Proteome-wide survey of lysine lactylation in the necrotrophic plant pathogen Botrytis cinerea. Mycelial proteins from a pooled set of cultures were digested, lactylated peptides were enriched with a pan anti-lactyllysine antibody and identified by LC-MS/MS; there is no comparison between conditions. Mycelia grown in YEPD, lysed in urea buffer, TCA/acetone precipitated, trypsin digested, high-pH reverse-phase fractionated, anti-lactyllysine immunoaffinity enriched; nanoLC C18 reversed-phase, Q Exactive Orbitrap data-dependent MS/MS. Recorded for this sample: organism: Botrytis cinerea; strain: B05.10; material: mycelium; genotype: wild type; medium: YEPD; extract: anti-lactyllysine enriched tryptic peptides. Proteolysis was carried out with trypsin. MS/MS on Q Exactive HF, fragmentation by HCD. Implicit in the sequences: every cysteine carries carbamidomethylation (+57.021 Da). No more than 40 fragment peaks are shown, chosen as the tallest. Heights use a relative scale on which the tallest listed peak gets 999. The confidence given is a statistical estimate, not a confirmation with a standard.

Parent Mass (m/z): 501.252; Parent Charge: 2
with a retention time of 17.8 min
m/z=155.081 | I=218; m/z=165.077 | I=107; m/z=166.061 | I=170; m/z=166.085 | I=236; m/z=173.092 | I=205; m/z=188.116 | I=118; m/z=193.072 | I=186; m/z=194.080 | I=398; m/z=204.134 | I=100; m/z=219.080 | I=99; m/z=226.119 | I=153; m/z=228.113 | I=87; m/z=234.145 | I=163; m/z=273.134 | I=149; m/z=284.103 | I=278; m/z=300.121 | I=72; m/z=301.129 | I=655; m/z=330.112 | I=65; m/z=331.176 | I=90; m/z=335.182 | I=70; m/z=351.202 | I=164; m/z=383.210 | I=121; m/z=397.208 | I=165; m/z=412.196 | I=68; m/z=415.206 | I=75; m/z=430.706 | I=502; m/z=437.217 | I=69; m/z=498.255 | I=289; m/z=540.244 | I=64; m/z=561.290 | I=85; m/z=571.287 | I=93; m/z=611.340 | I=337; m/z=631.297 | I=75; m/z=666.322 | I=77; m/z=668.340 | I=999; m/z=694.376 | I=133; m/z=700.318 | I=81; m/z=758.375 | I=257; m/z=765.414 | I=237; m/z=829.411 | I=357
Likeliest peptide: ATAM(ox)ITYSK
Match confidence: 0.99
Mods: oxidation on M4
Backbone bonds with an ion: 6 of 8
Residues the ladder does not order: A1-T2, S8-K9
Interpreted peaks:
mz,ion
155.081,b2-H2O
173.092,b2
226.119,b3-H2O
234.145,y2
383.210,y7-CH4SO++
397.208,y3
415.206,y7++
498.255,y4
611.340,y5
694.376,y6-CH4SO
758.375,y6
765.414,y7-CH4SO
829.411,y7